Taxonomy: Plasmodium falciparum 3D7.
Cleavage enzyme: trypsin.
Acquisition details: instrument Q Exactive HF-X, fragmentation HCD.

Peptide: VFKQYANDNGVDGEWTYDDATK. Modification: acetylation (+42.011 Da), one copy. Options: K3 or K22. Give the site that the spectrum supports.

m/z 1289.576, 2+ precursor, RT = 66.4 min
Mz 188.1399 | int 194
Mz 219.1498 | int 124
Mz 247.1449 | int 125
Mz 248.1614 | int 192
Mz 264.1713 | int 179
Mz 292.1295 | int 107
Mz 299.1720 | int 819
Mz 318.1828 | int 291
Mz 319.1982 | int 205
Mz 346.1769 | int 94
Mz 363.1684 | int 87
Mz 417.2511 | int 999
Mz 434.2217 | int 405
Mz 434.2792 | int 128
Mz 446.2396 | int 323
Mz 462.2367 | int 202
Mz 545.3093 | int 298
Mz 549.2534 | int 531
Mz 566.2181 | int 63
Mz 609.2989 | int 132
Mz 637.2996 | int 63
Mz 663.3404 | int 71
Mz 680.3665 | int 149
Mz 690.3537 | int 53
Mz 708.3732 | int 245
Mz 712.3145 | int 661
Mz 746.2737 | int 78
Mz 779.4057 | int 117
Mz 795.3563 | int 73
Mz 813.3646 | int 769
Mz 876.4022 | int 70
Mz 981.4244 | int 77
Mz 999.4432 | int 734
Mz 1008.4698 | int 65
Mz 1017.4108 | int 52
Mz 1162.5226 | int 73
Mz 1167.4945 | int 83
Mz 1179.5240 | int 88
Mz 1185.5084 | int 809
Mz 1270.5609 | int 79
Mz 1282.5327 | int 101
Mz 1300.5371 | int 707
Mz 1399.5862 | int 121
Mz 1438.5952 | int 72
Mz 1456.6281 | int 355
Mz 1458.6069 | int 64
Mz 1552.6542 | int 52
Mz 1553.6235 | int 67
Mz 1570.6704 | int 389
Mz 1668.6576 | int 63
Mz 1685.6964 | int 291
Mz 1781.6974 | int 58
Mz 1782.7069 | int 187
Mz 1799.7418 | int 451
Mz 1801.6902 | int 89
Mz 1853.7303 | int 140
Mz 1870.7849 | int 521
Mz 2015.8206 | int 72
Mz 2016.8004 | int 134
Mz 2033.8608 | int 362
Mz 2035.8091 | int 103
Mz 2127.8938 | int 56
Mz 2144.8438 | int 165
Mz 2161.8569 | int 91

Evidence: b3 at 417.2511, y7 at 813.3646 and y10 at 1185.5084. Fits K3. Does not fit K22. The site is K3, that is, VFK(+42.01)QYANDNGVDGEWTYDDATK.

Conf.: 0.90
Fragment assignments: 219.1498 (a2) | 247.1449 (b2) | 248.1614 (y2) | 292.1295 (QY internal) | 299.1720 (K(+42.01)Q internal) | 318.1828 (FK(+42.01) internal) | 319.1982 (y3) | 363.1684 (QYA internal) | 417.2511 (b3) | 434.2217 (y4) | 446.2396 (FK(+42.01)Q internal) | 462.2367 (K(+42.01)QY internal) | 545.3093 (b4) | 549.2534 (y5) | 708.3732 (b5) | 712.3145 (y6) | 779.4057 (b6) | 795.3563 (y7-H2O) | 813.3646 (y7) | 981.4244 (y8-H2O) | 999.4432 (y8) | 1162.5226 (b10-NH3) | 1167.4945 (y10-H2O) | 1185.5084 (y10) | 1282.5327 (y11-H2O) | 1300.5371 (y11) | 1456.6281 (y13) | 1552.6542 (y14-H2O) | 1570.6704 (y14) | 1668.6576 (y15-NH3) | 1685.6964 (y15) | 1782.7069 (y16-NH3) | 1799.7418 (y16) | 1870.7849 (y17) | 2015.8206 (y18-H2O) | 2016.8004 (y18-NH3) | 2127.8938 (b18-NH3)